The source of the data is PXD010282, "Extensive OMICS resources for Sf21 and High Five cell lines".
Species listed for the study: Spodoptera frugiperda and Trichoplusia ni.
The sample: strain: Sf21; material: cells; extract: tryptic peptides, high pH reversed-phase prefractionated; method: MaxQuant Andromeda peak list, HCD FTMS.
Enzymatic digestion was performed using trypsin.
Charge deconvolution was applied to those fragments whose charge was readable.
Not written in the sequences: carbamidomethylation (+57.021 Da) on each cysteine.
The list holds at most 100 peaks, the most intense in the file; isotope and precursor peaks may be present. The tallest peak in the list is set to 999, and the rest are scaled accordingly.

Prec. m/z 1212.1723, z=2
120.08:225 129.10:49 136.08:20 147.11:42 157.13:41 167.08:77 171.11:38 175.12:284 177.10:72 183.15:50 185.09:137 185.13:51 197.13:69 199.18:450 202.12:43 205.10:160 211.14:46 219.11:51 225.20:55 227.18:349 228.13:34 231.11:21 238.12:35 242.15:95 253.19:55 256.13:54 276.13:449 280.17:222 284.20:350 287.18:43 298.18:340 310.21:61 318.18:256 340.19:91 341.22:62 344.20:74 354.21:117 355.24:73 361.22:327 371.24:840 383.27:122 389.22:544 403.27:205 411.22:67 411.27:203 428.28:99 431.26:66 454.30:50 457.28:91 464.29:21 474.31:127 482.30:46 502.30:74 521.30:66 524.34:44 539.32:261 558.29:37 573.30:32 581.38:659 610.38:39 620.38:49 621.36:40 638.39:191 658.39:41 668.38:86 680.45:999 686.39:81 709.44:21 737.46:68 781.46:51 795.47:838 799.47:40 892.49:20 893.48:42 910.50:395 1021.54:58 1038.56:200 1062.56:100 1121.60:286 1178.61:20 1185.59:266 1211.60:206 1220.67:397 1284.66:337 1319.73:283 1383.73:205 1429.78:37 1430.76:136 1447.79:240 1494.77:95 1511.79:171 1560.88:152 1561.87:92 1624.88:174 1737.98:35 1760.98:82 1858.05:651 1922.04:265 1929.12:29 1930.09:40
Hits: {"IIGFAPSLLQVVM[+15.9949]QN[+0.9840]DVPIPVR": "99%"}
Modified residues: oxidation on M13 and deamidation on N15 | Theoretical neutral mass: 2422.3294 Da | Precursor mass error: +0.3 ppm | Bond coverage: 17 of 21 | Measured neutral mass: 2422.330 Da
What each peak is:
120.08,immonium F
167.08,int. PS-H2O
171.11,int. IG
175.12,y1
177.10,int. GF-CO
183.15,int. PI-CO
185.09,int. PS
197.13,int. VP
199.18,a2
205.10,int. GF
211.14,int. PI
219.11,int. FA
227.18,b2
228.13,int. QV
238.12,int. APS-H2O
242.15,int. LQ
256.13,int. APS
276.13,int. GFA
280.17,int. PSL-H2O
284.20,b3
298.18,int. PSL
310.21,int. VPI
318.18,int. IGF
341.22,int. LQV
354.21,y3-NH3
355.24,int. LLQ
371.24,y3
389.22,int. IGFA
403.27,a4
431.26,b4
454.30,int. LLQV
474.31,a5
502.30,b5
539.32,int. PSLLQ
581.38,y5
638.39,int. PSLLQV
658.39,a7
668.38,b7-H2O
680.45,y6
686.39,b7
781.46,b8-H2O
795.47,y7
799.47,b8
892.49,y8-H2O
910.50,y8
1021.54,y9-NH3
1038.56,y9
1121.60,y10-CH4SO
1185.59,y10
1220.67,y11-CH4SO
1284.66,y11
1319.73,y12-CH4SO
1383.73,y12
1447.79,y13-CH4SO
1494.77,y13-NH3
1511.79,y13
1560.88,y14-CH4SO
1624.88,y14
1760.98,y16-CH4SO
1858.05,y17-CH4SO
1922.04,y17